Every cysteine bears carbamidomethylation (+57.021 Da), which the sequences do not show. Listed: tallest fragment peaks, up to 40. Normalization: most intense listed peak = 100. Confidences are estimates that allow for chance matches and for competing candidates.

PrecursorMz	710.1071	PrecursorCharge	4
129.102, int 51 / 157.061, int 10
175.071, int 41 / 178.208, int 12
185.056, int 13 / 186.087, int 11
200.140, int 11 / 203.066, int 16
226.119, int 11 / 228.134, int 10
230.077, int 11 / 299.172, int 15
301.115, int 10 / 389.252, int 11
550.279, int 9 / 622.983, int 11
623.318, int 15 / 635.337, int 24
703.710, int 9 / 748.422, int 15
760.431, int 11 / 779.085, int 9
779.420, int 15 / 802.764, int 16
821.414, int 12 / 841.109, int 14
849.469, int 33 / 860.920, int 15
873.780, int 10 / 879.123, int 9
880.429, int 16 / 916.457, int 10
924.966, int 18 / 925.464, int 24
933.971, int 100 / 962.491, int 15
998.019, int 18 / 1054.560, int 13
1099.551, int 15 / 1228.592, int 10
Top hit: DSNN[Deamidated]ANILKPQSNVLEHSDQKDNKK
P(correct): 35%
Other contenders: DSNNAN[Deamidated]ILKPQSNVLEHSDQKDNKK - 30%; DSN[Deamidated]NANILKPQSNVLEHSDQKDNKK - 30%
Same sequence; the site is what is uncertain.
Peaks accounted for (first sequence):
129.102, int 51 = y1-18 / 157.061, int 10 = unknown
175.071, int 41 = a2 / 178.208, int 12 = unknown
185.056, int 13 = b2-18 / 186.087, int 11 = internal AN
200.140, int 11 = internal NI-28 / 203.066, int 16 = b2
226.119, int 11 = internal PQ / 228.134, int 10 = internal NI
230.077, int 11 = internal NN[Deamidated] / 299.172, int 15 = internal ANI
301.115, int 10 = internal NN[Deamidated]A / 389.252, int 11 = y3
550.279, int 9 = y9^2 / 622.983, int 11 = y16^3
623.318, int 15 = y16^3+i / 635.337, int 24 = unknown
703.710, int 9 = unknown / 748.422, int 15 = unknown
760.431, int 11 = y6 / 779.085, int 9 = y20^3
779.420, int 15 = y20^3+i / 802.764, int 16 = y21^3
821.414, int 12 = y14^2 / 841.109, int 14 = y22^3
849.469, int 33 = unknown / 860.920, int 15 = unknown
873.780, int 10 = unknown / 879.123, int 9 = y23^3
880.429, int 16 = unknown / 916.457, int 10 = unknown
924.966, int 18 = y16-18^2 / 925.464, int 24 = y16-17^2
933.971, int 100 = y16^2 / 962.491, int 15 = y8
998.019, int 18 = y17^2 / 1054.560, int 13 = y18^2
1099.551, int 15 = y9 / 1228.592, int 10 = y10

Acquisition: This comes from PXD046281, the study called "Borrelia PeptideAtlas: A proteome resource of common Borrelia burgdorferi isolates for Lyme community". Origin (species): Borreliella burgdorferi. The sample: run type: fraction series; strain: B31-5A4; extract: total proteome, high pH reversed-phase fractionation; fraction: fraction 13.